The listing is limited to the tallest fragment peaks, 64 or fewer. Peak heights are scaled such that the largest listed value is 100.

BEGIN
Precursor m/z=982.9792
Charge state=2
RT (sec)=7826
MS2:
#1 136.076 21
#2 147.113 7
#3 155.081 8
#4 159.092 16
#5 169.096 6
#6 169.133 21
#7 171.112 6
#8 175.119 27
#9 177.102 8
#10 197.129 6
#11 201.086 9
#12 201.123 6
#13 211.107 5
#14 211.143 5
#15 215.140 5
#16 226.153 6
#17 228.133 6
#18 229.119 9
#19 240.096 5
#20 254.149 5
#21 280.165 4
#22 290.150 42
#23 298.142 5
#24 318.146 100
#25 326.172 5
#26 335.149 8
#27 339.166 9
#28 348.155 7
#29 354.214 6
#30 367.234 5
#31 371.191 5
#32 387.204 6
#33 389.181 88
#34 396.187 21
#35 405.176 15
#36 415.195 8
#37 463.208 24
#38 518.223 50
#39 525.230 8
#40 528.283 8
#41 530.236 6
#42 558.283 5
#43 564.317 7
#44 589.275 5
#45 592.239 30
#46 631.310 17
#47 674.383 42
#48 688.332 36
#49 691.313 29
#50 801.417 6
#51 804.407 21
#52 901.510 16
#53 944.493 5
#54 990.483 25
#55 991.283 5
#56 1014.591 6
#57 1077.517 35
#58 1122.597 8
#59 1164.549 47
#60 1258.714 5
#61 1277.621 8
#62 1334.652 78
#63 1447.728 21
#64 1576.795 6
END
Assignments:
m/z 175.119: y1 +R
m/z 335.149: y2 +C(cam)
m/z 463.208: y3 +Q
m/z 691.313: y5 +VE
m/z 804.407: y6 +L
m/z 990.483: y7 +W
m/z 1077.517: y8 +S
m/z 1164.549: y9 +S
m/z 1277.621: y10 +L
m/z 1334.652: y11 +G
m/z 1447.728: y12 +L
m/z 1576.795: y13 +E
m/z 318.146: b3 +(ac)-AGF
m/z 389.181: b4 +A
m/z 518.223: b5 +E
m/z 631.310: b6 +L
m/z 688.332: b7 +G
m/z 801.417: b8 +L
m/z 290.150: a3
m/z 171.112: int LG
m/z 201.086: int AE
m/z 201.123: int LS
m/z 211.107: int VE-H2O
m/z 229.119: int VE
m/z 348.155: int FAE
m/z 371.191: int AELG
m/z 387.204: int SWL
m/z 405.176: int GFAE
m/z 528.283: int WLVE
m/z 159.092: Imm-W
Peptide: (ac)-AGFAELGLSSWLVEQC(cam)R (confidence 99%)
Modified residues: acetylation on the N-terminus and carbamidomethylation on C16; Theoretical neutral mass: 1963.9462 Da; Explained intensity: 70%; Cleavages seen: 13 of 16; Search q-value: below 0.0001; Protein's organism: Homo sapiens; Precursor neutral mass: 1963.944 Da; Residues the ladder does not order: A1-F3, V13-E14

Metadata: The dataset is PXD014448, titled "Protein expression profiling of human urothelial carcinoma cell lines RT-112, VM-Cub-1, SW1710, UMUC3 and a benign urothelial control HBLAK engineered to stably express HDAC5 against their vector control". The material is from Homo sapiens. Experimental condition: strain: RT-112; material: cultured cells; genotype: HDAC5 overexpression (lentiviral); health: urothelial carcinoma; medium: DMEM GlutaMAX with 10% fetal calf serum. Protease used: trypsin. Fragmentation was carried out by HCD, with Q Exactive as the instrument.